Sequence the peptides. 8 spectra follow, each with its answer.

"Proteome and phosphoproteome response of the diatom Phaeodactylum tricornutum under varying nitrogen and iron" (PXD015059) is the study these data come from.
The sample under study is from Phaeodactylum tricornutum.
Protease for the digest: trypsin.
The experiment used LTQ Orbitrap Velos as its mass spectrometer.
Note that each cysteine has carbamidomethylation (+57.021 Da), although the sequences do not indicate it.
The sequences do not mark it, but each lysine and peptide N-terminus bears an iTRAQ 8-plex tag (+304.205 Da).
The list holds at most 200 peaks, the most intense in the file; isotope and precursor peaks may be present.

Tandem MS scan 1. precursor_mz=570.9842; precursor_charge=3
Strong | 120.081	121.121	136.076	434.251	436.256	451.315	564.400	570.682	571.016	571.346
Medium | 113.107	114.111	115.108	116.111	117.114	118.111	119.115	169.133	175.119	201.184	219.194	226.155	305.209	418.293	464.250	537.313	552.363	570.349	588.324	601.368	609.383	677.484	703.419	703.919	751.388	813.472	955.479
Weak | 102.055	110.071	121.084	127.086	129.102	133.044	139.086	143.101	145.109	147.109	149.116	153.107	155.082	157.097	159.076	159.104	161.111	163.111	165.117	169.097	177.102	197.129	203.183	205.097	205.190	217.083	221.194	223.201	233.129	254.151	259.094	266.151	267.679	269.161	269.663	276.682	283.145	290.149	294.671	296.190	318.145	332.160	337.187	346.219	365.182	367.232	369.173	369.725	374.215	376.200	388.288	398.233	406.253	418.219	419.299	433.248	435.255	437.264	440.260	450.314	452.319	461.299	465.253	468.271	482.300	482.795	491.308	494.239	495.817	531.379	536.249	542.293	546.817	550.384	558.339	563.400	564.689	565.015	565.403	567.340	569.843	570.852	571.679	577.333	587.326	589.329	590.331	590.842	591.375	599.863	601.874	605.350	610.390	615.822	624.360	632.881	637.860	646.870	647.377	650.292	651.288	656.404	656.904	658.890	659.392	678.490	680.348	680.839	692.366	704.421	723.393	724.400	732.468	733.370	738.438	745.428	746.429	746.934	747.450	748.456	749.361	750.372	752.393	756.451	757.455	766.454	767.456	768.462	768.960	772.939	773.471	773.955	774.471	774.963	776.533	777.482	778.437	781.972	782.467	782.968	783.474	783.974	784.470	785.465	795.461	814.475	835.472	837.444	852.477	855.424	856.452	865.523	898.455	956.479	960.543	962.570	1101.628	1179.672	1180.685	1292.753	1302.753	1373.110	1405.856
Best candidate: EPGYFGFGTK
Confidence in the match: 0.99
Explained peaks:
ion	m/z
y1	451.315
b1	434.251
reporter	121.121
imm(Y)	136.076
reporter	117.114
b4	751.388
reporter	118.111
y3	609.383
b3	588.324
reporter	116.111
reporter	113.107
reporter	119.115
reporter	114.111
reporter	115.108
b6	955.479
tag ion	305.209
y5	813.472
y2	552.363
a4	723.393
y3-H2O	591.375
y1 iso1	452.319
y3-H2O²⁺	296.190
y4	756.451
b6 iso1	956.479
y4-H2O²⁺	369.725
b4 iso1	752.393
y3 iso1	610.390
y6	960.543
b5	898.455
b1 iso1	435.255
y5-H2O	795.461
b3 iso1	589.329
imm(E)	102.055
internal PGY	318.145
y2²⁺	276.682
y2-H2O²⁺	267.679
y4-H2O	738.438
y5 iso1	814.475
a4 iso1	724.400
y5-H2O²⁺	398.233
b4-H2O	733.370
a1	406.253
y4 iso1	757.455

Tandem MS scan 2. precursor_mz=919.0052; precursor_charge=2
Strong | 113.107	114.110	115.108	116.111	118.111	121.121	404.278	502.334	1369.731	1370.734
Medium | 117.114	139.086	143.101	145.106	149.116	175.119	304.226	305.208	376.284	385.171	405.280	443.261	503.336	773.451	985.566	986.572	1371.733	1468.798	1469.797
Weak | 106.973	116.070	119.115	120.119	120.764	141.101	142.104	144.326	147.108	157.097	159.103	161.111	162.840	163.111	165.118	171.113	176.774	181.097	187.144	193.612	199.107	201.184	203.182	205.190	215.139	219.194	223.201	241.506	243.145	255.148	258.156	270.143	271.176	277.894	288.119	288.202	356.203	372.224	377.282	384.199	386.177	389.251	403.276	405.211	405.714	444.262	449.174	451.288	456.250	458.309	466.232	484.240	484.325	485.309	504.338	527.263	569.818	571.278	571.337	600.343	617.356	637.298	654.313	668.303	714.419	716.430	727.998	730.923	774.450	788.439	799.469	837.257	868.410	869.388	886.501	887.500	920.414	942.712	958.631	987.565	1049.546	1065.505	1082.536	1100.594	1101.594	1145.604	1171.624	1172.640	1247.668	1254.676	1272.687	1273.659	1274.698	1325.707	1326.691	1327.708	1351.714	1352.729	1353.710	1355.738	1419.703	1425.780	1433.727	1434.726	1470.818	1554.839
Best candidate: VPTADVSM[Oxidation]VDLTIR
Confidence in the match: 0.99
Explained peaks:
ion	m/z
y13-CH4SO	1369.731
b1	404.278
reporter	121.121
y13-CH4SO iso1	1370.734
reporter	116.111
y4	502.334
reporter	113.107
reporter	115.108
reporter	114.110
reporter	118.111
a1	376.284
y9-CH4SO	985.566
reporter	117.114
y13-CH4SO iso2	1371.733
y1	175.119
internal PTAD	385.171
b1 iso1	405.280
y4 iso1	503.336
y9-CH4SO iso1	986.572
internal PTADV	484.240
y8-CH4SO	886.501
reporter	119.115
y13 iso1	1434.726
y10-CH4SO	1100.594
y11-CH4SO	1171.624
y13	1433.727
y6	716.430
y2	288.202
y3	389.251
y5-NH3	600.343
y8-CH4SO iso1	887.500
y7-CH4SO	799.469
y5	617.356
y2-NH3	271.176
y10-CH4SO iso1	1101.594
y3-NH3	372.224
internal PTA	270.143
reporter	120.119
internal TAD	288.119
internal PTAD iso1	386.177
y9	1049.546
y4-H2O	484.325
y4 iso2	504.338
y4-NH3	485.309
b5	788.439

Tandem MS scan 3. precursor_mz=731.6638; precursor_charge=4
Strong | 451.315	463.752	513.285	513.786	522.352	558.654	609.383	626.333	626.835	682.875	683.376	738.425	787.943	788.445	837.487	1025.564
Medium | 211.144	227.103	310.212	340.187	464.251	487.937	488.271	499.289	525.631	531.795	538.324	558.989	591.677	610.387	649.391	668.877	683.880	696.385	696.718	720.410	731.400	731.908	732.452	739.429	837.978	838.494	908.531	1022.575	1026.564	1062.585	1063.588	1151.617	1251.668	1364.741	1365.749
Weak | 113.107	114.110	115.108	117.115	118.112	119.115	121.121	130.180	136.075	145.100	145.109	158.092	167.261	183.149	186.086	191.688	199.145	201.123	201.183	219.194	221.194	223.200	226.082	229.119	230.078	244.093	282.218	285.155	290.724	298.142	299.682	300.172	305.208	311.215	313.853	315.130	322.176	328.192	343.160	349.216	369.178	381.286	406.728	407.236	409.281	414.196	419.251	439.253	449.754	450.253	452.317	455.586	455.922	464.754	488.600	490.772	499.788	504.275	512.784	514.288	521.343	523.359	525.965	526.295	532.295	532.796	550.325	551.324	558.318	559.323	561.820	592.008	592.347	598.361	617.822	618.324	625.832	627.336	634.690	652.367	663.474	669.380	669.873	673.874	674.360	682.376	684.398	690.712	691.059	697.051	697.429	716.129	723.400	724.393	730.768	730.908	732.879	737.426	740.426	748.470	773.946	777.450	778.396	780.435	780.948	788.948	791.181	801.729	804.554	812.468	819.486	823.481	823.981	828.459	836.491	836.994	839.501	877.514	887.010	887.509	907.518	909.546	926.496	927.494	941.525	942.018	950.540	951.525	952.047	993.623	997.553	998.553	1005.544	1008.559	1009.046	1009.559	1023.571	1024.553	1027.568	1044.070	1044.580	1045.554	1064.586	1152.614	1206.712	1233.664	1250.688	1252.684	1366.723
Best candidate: GHVVDNVPEIPLVVENAVESAK
Confidence in the match: 0.99
Explained peaks:
ion	m/z
y4	738.425
b7²⁺	513.285
b10²⁺	682.875
y5	837.487
b9²⁺	626.333
y3	609.383
b7	1025.564
b10²⁺ iso1	683.376
b6²⁺	463.752
b12²⁺	787.943
y1	451.315
b9²⁺ iso1	626.835
b7²⁺ iso1	513.786
b12²⁺ iso1	788.445
y2	522.352
b2	499.289
b10	1364.741
internal PEI	340.187
y4 iso1	739.429
b7 iso1	1026.564
y5 iso1	838.494
internal PLV	310.212
internal PE	227.103
b10 iso1	1365.749
b6²⁺ iso1	464.251
internal IP	211.144
y7	1022.575
y6	908.531
b10²⁺ iso2	683.880
y3 iso1	610.387
internal PLVVE	538.324
y8	1151.617
b9	1251.668
internal PEIPLV	649.391
y4-H2O	720.410
b3²⁺	299.682
b14²⁺	887.010
b5²⁺	406.728
internal VE	229.119
internal VEN	343.160
internal IP-CO	183.149
b12²⁺ iso2	788.948
b9²⁺ iso2	627.336
internal PLVV	409.281
b17²⁺	1044.070
internal PEIPL	550.325
b6	926.496
b17²⁺ iso1	1044.580
y7 iso1	1023.571
internal VENA	414.196
y11-NH3²⁺	723.400
internal PLVVEN	652.367
b15²⁺	951.525
y8 iso1	1152.614
internal EN	244.093
y9	1250.688
y12²⁺	780.435
y1 iso1	452.317
b7²⁺ iso2	514.288
internal ENA	315.130
b7 iso2	1027.568
internal EN-H2O	226.082
y15-NH3²⁺	941.525
internal NAV	285.155
reporter	117.115
b4²⁺	349.216
b6²⁺ iso2	464.754
y2 iso1	523.359
reporter	118.112
b9-NH3²⁺	617.822
reporter	119.115
y5²⁺	419.251
b3	598.361
internal VPEI	439.253
b14²⁺ iso1	887.509
y5 iso2	839.501
reporter	113.107
y4 iso2	740.426
b10-H2O²⁺	673.874
b10-NH3²⁺	674.360
b9-H2O	1233.664
b16²⁺	1008.559
internal PLV iso1	311.215
reporter	114.110
internal NA	186.086
b4	697.429
b8²⁺	561.820
y5-H2O	819.486
b13-H2O²⁺	828.459
internal NA-CO	158.092
b6 iso1	927.494
reporter	121.121
reporter	115.108
y7-NH3	1005.544
internal VE-CO	201.123
internal PEI-H2O	322.176
internal PEIPL iso1	551.324
b7-H2O²⁺	504.275
internal DN	230.078
b9-NH3²⁺ iso1	618.324
internal VV	199.145

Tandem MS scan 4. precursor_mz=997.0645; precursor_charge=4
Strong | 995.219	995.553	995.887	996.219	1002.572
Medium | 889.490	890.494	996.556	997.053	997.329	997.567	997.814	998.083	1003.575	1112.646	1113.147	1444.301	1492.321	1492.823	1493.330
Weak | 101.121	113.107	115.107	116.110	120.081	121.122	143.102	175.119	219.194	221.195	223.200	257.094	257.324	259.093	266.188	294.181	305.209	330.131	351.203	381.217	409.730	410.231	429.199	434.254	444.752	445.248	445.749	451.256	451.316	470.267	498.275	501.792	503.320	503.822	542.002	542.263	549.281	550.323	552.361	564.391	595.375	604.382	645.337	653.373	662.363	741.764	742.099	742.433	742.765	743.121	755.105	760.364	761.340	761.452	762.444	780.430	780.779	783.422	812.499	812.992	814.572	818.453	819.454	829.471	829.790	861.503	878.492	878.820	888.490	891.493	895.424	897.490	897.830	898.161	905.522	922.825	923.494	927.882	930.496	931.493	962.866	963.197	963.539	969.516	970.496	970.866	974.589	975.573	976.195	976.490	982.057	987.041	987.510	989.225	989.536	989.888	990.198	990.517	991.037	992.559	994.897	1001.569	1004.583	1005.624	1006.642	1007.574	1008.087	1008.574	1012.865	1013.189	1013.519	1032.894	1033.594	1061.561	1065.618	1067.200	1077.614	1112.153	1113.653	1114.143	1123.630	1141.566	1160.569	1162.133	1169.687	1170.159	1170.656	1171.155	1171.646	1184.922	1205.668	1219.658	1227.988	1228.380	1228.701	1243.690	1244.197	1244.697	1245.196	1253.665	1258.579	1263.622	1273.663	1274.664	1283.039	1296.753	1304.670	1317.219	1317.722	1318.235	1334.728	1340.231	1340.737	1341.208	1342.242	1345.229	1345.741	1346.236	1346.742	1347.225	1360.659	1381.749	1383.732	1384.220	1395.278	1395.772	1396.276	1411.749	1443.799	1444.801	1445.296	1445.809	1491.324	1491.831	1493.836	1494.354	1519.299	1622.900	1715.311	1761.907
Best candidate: EDLVGAIPPVGFFDPLGFADKADSPTLKR
Confidence in the match: 0.99
Explained peaks:
ion	m/z
y22³⁺ iso1	995.553
y22³⁺	995.219
y22³⁺ iso2	995.887
b7	1002.572
y22³⁺ iso3	996.219
b6	889.490
b7 iso1	1003.575
y22²⁺ iso1	1492.823
y22²⁺ iso2	1493.330
y15²⁺ iso1	1113.147
y22²⁺	1492.321
y21²⁺ iso1	1444.301
y15²⁺	1112.646
b6 iso1	890.494
prec⁴⁺	997.053
y21²⁺	1443.799
y21²⁺ iso2	1444.801
y22²⁺ iso3	1493.836
y15³⁺ iso1	742.433
y15³⁺	742.099
y15²⁺ iso2	1113.653
y19²⁺ iso1	1346.236
b5	818.453
y19²⁺	1345.741
y16²⁺ iso1	1170.656
y17²⁺	1243.690
y6²⁺	503.320
y16²⁺	1170.159
internal PPVG	351.203
y15³⁺ iso2	742.765
y19²⁺ iso2	1346.742
b7 iso2	1004.583
y21²⁺ iso3	1445.296
y17²⁺ iso1	1244.197
b3	662.363
internal PPV	294.181
y6	1005.624
y18²⁺ iso1	1317.722
y17²⁺ iso2	1244.697
y9²⁺	812.499
b2	549.281
b6 iso2	891.493
b5 iso1	819.454
y21³⁺ iso1	963.197
y18²⁺	1317.219
reporter	121.122
y21³⁺	962.866
y13²⁺	1007.574
y18³⁺	878.492
y20²⁺ iso1	1395.772
y16²⁺ iso2	1171.155
y21³⁺ iso2	963.539
y19³⁺ iso2	898.161
y20²⁺	1395.278
b1	434.254
y19³⁺	897.490
y20²⁺ iso2	1396.276
tag ion	305.209
y19³⁺ iso1	897.830
y17³⁺	829.471
y10-NH3²⁺	861.503
y6²⁺ iso1	503.822
y1	175.119
y18³⁺ iso1	878.820
y17²⁺ iso3	1245.196
y18²⁺ iso2	1318.235
reporter	115.107
internal PPVGFF	645.337
y9³⁺	542.002
reporter	116.110
prec-H2O⁴⁺	992.559
y11²⁺	905.522
reporter	113.107

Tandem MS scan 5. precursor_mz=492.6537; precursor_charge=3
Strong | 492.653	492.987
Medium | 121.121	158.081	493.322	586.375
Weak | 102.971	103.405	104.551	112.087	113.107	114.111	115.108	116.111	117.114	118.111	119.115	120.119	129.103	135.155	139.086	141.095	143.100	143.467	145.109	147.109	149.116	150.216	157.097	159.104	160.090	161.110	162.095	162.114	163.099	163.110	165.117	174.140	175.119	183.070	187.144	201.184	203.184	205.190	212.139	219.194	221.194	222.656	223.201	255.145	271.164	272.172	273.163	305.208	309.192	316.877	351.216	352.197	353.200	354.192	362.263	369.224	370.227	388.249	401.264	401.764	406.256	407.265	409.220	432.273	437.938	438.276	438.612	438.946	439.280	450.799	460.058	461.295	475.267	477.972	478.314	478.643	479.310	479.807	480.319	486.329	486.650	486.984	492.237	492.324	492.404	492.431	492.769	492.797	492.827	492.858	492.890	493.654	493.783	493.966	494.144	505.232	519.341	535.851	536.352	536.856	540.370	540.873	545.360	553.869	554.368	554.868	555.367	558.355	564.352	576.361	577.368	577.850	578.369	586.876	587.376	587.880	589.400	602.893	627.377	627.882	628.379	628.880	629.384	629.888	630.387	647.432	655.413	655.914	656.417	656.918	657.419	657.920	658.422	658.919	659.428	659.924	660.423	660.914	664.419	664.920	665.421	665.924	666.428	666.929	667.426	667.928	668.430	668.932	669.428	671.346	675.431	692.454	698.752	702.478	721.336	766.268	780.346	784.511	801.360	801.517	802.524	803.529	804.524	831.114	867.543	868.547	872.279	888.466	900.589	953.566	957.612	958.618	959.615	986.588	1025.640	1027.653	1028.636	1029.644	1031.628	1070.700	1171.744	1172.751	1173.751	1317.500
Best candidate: TLGVKPPR
Confidence in the match: 0.99
Explained peaks:
ion	m/z
prec³⁺	492.653
reporter	121.121
reporter	117.114
reporter	118.111
b5²⁺	554.368
y3	369.224
reporter	116.111
reporter	114.111
reporter	119.115
reporter	113.107
reporter	115.108
y3-NH3	352.197
b5²⁺ iso1	554.868
prec-H2O³⁺	486.650
b3	576.361
y6²⁺	479.310
y1	175.119
b1	406.256
y7²⁺	535.851
y6	957.612
y3 iso1	370.227
b4	675.431
prec-H2O³⁺ iso1	486.984
y7²⁺ iso1	536.352
y2-NH3	255.145
y6²⁺ iso1	479.807
b5²⁺ iso2	555.367
b3 iso1	577.368
y4	801.517
y4²⁺	401.264
b2	519.341
y6 iso1	958.618
y3-NH3 iso1	353.200
y2	272.172
y4²⁺ iso1	401.764
y7	1070.700
y7²⁺ iso2	536.856
b6²⁺	602.893
b3 iso2	578.369
b5-H2O²⁺	545.360
imm(R-NH3)	112.087
y6 iso2	959.615
internal LGVK	702.478
y5²⁺	450.799
a4	647.432
y4 iso1	802.524
y5	900.589
b3-H2O	558.355
reporter	120.119

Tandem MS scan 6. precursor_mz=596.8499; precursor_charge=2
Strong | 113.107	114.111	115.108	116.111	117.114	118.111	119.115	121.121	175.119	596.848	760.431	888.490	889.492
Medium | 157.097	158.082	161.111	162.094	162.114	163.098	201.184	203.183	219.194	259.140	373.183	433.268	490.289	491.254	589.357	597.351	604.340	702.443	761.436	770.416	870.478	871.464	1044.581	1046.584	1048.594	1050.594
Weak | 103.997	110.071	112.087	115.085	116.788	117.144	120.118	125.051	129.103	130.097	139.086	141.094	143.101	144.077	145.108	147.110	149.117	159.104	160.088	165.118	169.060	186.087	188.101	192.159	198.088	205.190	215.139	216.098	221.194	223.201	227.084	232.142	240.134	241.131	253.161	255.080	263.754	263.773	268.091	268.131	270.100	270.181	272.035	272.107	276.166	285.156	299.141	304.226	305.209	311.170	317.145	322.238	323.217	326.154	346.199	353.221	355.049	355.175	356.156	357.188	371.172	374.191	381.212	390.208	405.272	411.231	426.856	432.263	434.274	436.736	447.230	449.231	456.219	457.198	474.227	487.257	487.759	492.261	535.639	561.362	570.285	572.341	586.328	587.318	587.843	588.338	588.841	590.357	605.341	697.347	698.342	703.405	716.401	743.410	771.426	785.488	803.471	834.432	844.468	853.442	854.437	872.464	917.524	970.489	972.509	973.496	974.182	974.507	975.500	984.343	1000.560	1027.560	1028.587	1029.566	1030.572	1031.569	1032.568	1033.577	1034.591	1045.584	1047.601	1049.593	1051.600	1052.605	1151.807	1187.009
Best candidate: QGVLTNTR
Confidence in the match: 0.99
Explained peaks:
ion	m/z
reporter	121.121
reporter	118.111
reporter	117.114
reporter	114.111
reporter	113.107
reporter	116.111
reporter	119.115
y7	760.431
reporter	115.108
y1	175.119
prec²⁺	596.848
b1	433.268
y5	604.340
b2	490.289
b3	589.357
prec²⁺ iso1	597.351
y4	491.254
y7 iso1	761.436
y3-NH3	373.183
y2-NH3	259.140
b4	702.443
y2	276.166
a3	561.362
imm(R-NH3)	112.087
y6	703.405
a1	405.272
y5 iso1	605.341
y3	390.208
reporter	120.118
prec-NH3²⁺	588.338
tag ion	305.209
y4-NH3	474.227
b3 iso1	590.357
b5-H2O	785.488
y5-H2O	586.328
prec-H2O²⁺	587.843
y4 iso1	492.261
prec-NH3²⁺ iso1	588.841
internal TNT	317.145
y5-NH3	587.318
b1 iso1	434.274
b6	917.524
internal GVL	270.181
y7-NH3	743.410
b7-H2O	1000.560

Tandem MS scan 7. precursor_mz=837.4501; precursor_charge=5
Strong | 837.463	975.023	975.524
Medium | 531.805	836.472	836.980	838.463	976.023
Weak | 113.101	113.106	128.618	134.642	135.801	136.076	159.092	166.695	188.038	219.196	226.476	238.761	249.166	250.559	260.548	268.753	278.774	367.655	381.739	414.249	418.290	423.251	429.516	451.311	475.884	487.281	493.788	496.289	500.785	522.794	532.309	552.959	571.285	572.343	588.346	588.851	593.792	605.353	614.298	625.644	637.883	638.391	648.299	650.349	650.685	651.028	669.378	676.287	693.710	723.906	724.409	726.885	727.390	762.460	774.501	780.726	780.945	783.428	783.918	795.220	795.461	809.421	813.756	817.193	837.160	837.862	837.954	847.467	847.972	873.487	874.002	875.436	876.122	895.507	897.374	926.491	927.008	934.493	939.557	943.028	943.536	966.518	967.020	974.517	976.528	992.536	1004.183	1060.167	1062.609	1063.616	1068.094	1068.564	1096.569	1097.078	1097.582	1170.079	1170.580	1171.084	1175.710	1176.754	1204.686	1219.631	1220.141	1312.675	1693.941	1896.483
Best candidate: LGSLSTQALVDGLWVM[Oxidation]GWPSAQIDGARPLSASM[Oxidation]K
Confidence in the match: 0.90
Explained peaks:
ion	m/z
y16²⁺	975.023
y16²⁺ iso1	975.524
y16²⁺ iso2	976.023
b8	1062.609
y16³⁺	650.349
y18²⁺ iso1	1097.078
y18²⁺	1096.569
y16³⁺ iso1	650.685
imm(W)	159.092
y11²⁺	726.885
y12²⁺	783.428
y1	451.311
b9	1175.710
y19²⁺	1170.079
y15²⁺	926.491
y20²⁺	1219.631
y16-NH3²⁺	966.518
y18²⁺ iso2	1097.582
y19²⁺ iso2	1171.084
b8 iso1	1063.616
y19²⁺ iso1	1170.580
b1	418.290
y21³⁺	875.436
y11²⁺ iso1	727.390
y10²⁺	669.378
b5	762.460
y13²⁺ iso1	847.972
y21²⁺	1312.675
y13²⁺	847.467
y16²⁺ iso3	976.528
y16-NH3²⁺ iso1	967.020
y20²⁺ iso1	1220.141
y8²⁺	605.353
y13	1693.941
reporter	113.106

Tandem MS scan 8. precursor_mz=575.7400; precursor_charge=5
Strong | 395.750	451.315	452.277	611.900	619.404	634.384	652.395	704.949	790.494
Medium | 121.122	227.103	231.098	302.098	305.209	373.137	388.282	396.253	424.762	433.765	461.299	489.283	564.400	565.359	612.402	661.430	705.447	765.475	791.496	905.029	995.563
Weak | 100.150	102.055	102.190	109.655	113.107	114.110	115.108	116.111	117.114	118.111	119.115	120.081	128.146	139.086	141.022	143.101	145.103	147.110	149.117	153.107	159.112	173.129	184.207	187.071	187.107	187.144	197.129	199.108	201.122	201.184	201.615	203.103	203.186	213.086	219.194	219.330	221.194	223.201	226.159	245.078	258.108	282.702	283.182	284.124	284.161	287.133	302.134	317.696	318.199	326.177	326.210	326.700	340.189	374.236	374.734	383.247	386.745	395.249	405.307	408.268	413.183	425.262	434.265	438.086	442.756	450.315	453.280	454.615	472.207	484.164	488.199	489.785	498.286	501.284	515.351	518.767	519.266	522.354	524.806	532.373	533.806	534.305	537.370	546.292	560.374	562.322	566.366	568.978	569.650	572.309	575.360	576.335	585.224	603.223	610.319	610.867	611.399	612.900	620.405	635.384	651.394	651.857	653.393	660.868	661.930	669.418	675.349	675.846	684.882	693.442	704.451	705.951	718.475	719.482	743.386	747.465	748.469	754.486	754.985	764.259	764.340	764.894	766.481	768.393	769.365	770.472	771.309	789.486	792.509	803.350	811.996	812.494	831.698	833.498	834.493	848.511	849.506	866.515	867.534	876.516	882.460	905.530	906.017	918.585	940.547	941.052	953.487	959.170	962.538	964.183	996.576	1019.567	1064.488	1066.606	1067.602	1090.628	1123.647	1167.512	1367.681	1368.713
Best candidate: FLSITEAGEDVSVKPEIK
Confidence in the match: 0.99
Explained peaks:
ion	m/z
y4	790.494
y4²⁺	395.750
y7²⁺	704.949
y5²⁺	611.900
b3	652.395
y1	451.315
b1	452.277
internal SVK	619.404
b3-H2O	634.384
b2	565.359
y4 iso1	791.496
b4	765.475
y4²⁺ iso1	396.253
y7²⁺ iso1	705.447
tag ion	305.209
internal PE	227.103
y2	564.400
y5²⁺ iso1	612.402
y6²⁺	661.430
b6	995.563
internal TE	231.098
internal GED	302.098
y11²⁺	905.029
reporter	121.122
y3	693.442
b4-H2O	747.465
y9²⁺	811.996
reporter	119.115
b7	1066.606
b4 iso1	766.481
b3 iso1	653.393
b3-H2O iso1	635.384
y11²⁺ iso1	905.530
y8²⁺	754.486
b5	866.515
y12²⁺	940.547
y5³⁺	408.268
internal VSVK	718.475
y12²⁺ iso1	941.052
imm(E)	102.055
internal TEA	302.134
internal SVK iso1	620.405
y6²⁺ iso1	661.930
b10	1367.681
b5-H2O	848.511
internal PE-CO	199.108
internal VS	187.107
internal GE	187.071
y7²⁺ iso2	705.951
b2 iso1	566.366
reporter	117.114
internal TE-CO	203.103
internal VK	532.373
y4-H2O²⁺	386.745
y9²⁺ iso1	812.494
b1 iso1	453.280
y10²⁺	876.516
y8²⁺ iso1	754.985
internal LS-CO	173.129
reporter	113.107
reporter	115.108
internal EAG	258.108
reporter	118.111
b7 iso1	1067.602
reporter	114.110
reporter	116.111
internal VS-CO	159.112
internal TE-H2O	213.086
b4-H2O iso1	748.469
internal TEA-H2O	284.124
a2	537.370
internal LS	201.122
internal VSVK iso1	719.482
y5²⁺ iso2	612.900
y2²⁺	282.702
y1²⁺	226.159